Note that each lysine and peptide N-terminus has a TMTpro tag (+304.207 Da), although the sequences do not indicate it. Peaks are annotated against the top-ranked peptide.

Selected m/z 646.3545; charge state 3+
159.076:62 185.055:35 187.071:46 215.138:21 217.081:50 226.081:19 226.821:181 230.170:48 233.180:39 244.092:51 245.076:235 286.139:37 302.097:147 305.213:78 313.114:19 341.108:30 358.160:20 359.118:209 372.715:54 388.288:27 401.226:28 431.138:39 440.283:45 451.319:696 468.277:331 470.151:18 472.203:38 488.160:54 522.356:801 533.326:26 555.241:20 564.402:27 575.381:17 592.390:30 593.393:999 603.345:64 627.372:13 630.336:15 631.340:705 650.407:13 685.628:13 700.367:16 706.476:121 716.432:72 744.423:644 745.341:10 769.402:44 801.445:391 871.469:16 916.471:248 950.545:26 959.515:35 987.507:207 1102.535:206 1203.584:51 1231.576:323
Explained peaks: y(1) = 451.32; y(2) = 522.36; y(3) = 593.39; y(4) = 706.48; y(6) = 950.55; b(1) = 468.28; b(2) = 631.34; b(3) = 744.42; b(4) = 801.45; b(5) = 916.47; b(6) = 987.51; b(7) = 1102.54; b(8) = 1231.58; y(3)-H2O = 575.38; a(1) = 440.28; a(2) = 603.35; a(3) = 716.43; a(6) = 959.52; a(8) = 1203.58; N(+0.98)A-CO internal = 159.08; N(+0.98)A internal = 187.07; DE-CO internal = 217.08; GN(+0.98)A internal = 244.09; DE internal = 245.08; LGN(+0.98) internal = 286.14; N(+0.98)AD internal = 302.10; DEI internal = 358.16; GN(+0.98)AD internal = 359.12; N(+0.98)ADE internal = 431.14; whole tag = 305.21
Best hit: YYLGN(+0.98)ADEIAAK (prob. 99%)
Modifications: deamidation on N5 | Chemical formula: C76[13C]14H139N15[15N]4O27 | Precursor mass error: -1.1 ppm | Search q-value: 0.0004 | Neutral mass: 1936.042 Da

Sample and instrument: The digesting enzyme was trypsin. The mass spectrometer used for acquisition was Orbitrap Fusion Lumos.